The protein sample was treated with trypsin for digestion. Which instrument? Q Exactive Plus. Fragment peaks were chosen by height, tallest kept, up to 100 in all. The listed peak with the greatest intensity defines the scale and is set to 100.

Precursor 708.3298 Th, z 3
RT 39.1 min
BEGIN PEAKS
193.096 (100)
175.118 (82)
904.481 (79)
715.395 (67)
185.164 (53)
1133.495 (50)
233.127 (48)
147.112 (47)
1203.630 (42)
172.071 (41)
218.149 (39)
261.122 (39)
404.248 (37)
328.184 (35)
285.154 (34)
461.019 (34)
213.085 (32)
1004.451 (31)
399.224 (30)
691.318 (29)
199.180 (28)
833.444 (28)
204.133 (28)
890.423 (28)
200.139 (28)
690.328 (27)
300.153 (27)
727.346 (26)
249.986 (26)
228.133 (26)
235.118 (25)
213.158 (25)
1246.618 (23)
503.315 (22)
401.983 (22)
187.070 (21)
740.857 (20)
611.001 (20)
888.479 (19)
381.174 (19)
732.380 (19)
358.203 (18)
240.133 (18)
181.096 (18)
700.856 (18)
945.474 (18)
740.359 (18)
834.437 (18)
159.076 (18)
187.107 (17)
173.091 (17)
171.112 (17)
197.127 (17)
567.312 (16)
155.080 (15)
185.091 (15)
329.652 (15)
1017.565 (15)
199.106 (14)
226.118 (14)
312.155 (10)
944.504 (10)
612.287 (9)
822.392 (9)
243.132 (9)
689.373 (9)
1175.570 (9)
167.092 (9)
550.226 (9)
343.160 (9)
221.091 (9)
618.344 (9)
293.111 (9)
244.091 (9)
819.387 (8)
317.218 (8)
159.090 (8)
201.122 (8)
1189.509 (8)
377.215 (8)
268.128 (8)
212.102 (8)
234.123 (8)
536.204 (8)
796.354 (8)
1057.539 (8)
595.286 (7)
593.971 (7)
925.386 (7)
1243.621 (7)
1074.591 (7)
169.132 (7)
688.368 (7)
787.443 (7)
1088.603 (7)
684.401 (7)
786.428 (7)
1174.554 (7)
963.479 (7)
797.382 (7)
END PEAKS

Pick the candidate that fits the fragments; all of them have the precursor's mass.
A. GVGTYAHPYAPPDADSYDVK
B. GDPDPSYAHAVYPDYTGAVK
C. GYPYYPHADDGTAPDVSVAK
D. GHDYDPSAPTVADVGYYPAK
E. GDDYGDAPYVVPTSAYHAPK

The answer is C. The number of matched b and y ions is 2 for A, 2 for B, 13 for C, 2 for D and 1 for E.

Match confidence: 0.99
Marked peaks:
y1: 147.112
a2: 193.096
y2-H2O: 200.139
y2-NH3: 201.122
y2: 218.149
b2: 221.091
y3: 317.218
y7(2+): 358.203
y4: 404.248
y5: 503.315
y6: 618.344
y7: 715.395
y15(2+): 740.359
y15(2+) 13C: 740.857
y8: 786.428
y10: 944.504
y12: 1174.554
Probably mixed in: VIDAIATQNITTR, 2+, precursor 708.40. Ions: y1 175.118, b2 213.158, b3 328.184, y3 377.215, b4 399.224, y7 833.444, y8 904.481, y9 1017.565, y10 1088.603, y11 1203.630